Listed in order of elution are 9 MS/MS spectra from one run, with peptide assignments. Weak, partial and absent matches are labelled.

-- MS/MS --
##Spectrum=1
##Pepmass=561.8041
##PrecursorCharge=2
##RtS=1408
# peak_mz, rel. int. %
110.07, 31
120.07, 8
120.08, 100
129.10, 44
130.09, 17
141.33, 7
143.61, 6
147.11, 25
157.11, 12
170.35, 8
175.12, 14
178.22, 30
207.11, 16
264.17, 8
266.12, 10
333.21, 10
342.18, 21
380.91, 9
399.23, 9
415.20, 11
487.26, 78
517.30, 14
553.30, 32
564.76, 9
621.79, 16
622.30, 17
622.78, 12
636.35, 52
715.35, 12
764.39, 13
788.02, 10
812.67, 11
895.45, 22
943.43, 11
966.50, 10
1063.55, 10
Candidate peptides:
#1 RAPVPDGAPSR (probable, 90%)
Intensity explained: 35% | Measured neutral mass: 1121.594 Da
Ions assigned: y1-H2O+ (157.11), y1+ (175.12), y3-NH3+ (342.18), y5+ (487.26), prec-NH3++ (553.30), b6+ (636.35), b8+ (764.39), y9+ (895.45), y10+ (966.50)

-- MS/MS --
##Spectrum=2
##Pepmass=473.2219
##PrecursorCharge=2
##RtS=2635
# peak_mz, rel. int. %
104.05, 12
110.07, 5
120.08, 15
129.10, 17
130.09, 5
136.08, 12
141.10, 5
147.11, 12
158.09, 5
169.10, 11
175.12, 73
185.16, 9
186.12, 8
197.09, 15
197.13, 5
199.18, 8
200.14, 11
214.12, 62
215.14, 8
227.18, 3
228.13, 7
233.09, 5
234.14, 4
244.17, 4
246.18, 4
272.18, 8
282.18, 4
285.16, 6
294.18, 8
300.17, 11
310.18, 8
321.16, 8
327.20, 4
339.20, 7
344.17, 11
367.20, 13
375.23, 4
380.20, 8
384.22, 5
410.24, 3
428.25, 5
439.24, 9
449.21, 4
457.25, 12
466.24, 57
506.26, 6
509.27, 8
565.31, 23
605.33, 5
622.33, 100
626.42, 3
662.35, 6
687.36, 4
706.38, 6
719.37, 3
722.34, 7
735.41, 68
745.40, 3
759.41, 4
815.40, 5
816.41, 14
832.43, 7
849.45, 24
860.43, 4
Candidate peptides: no peptide assigned
Measured neutral mass: 944.429 Da

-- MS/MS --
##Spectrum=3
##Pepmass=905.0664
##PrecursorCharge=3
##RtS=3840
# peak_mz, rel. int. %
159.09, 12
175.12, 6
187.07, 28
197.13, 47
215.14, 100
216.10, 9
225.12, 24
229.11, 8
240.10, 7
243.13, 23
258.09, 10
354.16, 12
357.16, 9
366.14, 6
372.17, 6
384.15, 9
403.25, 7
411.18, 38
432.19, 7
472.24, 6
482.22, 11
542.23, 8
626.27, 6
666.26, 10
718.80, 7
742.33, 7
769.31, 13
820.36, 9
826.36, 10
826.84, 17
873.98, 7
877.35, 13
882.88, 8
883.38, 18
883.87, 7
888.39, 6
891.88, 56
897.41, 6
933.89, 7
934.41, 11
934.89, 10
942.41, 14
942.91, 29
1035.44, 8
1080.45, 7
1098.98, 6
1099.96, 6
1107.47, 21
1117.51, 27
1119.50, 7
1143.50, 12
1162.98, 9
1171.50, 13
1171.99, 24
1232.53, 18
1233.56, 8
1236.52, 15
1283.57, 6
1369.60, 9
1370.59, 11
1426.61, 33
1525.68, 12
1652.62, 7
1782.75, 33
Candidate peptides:
#1 ELEGAGSWTPC(+57.02)VGHDGGRDQQETNL (confident, 99%)
Intensity explained: 67% | Measured neutral mass: 2712.177 Da
Ions assigned: W immonium (159.09), EG internal (187.07), a2+ (215.14), TN internal (216.10), b2-H2O+ (225.12), y2-NH3+ (229.11), b2+ (243.13), PC(+57.02) internal (258.09), b3-H2O+ (354.16), PC(+57.02)V internal (357.16), b3+ (372.17), b4-H2O+ (411.18), b5-H2O+ (482.22), b7-H2O+ (626.27), y16-H2O++ (882.88), y16-NH3++ (883.38), y16++ (891.88), y17-NH3++ (933.89), y17++ (942.41), y17++ isotope (942.91), y18++ (1035.44), y20++ (1107.47), y10+ (1117.51), y22-NH3++ (1162.98), y22++ (1171.50), y22++ isotope (1171.99), y11+ (1232.53), y24-H2O++ (1283.57), y12+ (1369.60), y13+ (1426.61), y14+ (1525.68), y16+ (1782.75)

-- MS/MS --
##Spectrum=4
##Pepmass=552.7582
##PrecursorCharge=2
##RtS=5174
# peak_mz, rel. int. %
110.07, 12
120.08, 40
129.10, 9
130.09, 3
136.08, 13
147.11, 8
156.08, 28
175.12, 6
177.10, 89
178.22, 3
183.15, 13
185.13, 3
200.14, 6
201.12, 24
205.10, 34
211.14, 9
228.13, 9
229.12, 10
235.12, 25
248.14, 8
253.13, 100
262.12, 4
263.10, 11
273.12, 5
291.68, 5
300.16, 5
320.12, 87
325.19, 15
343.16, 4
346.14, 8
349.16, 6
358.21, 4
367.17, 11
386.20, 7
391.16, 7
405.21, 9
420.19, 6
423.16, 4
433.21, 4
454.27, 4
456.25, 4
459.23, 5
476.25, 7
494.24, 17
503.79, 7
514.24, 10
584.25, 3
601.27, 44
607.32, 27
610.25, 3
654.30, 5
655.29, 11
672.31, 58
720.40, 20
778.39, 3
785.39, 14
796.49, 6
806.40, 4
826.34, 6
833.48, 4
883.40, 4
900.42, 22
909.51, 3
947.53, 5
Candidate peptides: no confident match
Measured neutral mass: 1103.502 Da
Part of the spectrum fits: ASNLLLGFDR (2+, m/z 553.30): y1+ (175.12), b3+ (273.12), b4+ (386.20), y4+ (494.24), y5+ (607.32), y6+ (720.40), y8+ (947.53)

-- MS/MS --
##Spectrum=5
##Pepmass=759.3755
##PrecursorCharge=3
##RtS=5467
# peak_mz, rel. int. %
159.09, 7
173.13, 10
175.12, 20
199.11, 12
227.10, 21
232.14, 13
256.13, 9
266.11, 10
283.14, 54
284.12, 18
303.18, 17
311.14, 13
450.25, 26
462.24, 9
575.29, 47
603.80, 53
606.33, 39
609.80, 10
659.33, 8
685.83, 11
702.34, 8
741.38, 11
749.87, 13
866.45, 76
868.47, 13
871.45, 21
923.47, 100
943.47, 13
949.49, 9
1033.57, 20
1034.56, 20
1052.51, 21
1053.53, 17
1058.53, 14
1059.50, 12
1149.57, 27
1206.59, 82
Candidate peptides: unknown
Measured neutral mass: 2275.105 Da
Part of the spectrum fits: FYGPEGPYGVFAGR (2+, m/z 758.86): y1+ (175.12), y2+ (232.14), y3+ (303.18), b2+ (311.14), y4+ (450.25), y6+ (606.33), y8+ (866.45), y9+ (923.47), y10+ (1052.51), y11+ (1149.57), y12+ (1206.59)

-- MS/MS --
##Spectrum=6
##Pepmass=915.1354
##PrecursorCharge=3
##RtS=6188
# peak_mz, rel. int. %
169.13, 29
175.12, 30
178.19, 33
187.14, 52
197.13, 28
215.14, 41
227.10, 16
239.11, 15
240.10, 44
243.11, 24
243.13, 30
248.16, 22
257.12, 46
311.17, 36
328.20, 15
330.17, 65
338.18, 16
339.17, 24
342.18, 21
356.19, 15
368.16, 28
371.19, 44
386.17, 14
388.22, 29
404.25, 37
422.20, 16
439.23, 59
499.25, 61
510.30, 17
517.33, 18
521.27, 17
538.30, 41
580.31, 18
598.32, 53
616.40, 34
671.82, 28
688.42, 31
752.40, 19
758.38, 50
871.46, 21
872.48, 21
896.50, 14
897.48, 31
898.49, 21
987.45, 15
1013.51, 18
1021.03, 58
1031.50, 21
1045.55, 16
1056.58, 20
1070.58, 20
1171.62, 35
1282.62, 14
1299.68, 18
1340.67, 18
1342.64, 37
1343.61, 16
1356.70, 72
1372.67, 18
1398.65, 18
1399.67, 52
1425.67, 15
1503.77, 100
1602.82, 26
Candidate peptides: not identified
Measured neutral mass: 2742.384 Da

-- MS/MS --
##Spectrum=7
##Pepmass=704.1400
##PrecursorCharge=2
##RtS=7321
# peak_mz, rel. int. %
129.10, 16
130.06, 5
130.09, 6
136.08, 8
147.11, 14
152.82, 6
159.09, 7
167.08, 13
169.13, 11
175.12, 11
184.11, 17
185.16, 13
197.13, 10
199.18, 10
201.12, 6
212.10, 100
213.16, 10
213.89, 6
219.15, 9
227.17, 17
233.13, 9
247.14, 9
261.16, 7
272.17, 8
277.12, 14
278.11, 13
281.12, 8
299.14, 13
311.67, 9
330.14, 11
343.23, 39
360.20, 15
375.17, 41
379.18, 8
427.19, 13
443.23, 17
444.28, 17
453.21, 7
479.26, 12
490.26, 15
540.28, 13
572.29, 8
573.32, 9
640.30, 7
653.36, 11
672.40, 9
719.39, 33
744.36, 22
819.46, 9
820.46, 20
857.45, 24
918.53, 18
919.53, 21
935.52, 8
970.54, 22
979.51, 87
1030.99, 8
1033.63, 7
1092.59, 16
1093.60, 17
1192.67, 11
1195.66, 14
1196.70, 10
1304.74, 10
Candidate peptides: none found
Measured neutral mass: 1406.265 Da

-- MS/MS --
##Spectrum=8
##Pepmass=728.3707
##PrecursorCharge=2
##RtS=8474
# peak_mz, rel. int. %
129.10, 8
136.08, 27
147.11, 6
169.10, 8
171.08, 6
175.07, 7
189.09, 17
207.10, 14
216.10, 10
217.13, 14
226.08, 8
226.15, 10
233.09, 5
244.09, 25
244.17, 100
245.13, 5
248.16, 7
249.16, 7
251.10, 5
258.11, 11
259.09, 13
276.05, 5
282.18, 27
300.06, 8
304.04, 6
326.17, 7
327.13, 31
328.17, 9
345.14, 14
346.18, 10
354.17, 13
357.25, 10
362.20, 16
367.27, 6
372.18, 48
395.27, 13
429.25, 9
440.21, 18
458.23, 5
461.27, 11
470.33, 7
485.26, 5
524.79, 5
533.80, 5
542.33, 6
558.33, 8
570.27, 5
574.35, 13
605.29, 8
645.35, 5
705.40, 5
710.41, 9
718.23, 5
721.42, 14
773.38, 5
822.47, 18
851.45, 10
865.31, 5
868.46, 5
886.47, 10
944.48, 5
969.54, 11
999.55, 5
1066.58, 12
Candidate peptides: not identified
Measured neutral mass: 1454.727 Da

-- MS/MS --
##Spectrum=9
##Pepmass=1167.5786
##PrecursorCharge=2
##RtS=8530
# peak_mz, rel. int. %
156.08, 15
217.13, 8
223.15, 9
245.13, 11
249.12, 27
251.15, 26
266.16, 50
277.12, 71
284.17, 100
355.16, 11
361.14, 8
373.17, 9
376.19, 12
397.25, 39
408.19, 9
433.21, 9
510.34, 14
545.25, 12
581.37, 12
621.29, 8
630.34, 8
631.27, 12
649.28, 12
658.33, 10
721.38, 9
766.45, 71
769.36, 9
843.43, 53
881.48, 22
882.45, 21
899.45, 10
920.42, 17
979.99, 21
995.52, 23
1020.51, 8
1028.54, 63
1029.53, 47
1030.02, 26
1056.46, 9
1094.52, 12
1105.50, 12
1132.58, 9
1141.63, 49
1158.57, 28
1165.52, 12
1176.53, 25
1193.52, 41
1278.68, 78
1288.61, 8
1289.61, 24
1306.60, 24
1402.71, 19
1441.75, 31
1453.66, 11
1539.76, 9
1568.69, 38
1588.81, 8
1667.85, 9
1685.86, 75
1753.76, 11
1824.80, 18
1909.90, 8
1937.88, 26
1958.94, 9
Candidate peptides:
#1 LMVKDM(+15.99)SSIYSMYSTLLAHK (unlikely, 25%)
#2 LMVKDMSSIYSM(+15.99)YSTLLAHK (unlikely, 10%)
These differ only in where the modification sits.
Measured neutral mass: 2333.143 Da
Ions assigned (best match): a2+ (217.13), b2+ (245.13), y2-H2O+ (266.16), y2+ (284.17), y5+ (581.37), b19++ (1094.52), y10-H2O+ (1132.58), prec-H2O++ (1158.57), b15+ (1753.76)

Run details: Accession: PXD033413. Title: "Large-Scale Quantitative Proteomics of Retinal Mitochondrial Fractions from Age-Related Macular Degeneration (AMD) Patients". Source species: Homo sapiens. Experimental condition: material: retinal pigment epithelium, organelle-enriched fraction; clinical group: early AMD (Minnesota Grading System stage 2). Protease: trypsin. The instrument in this experiment was Orbitrap Fusion Lumos.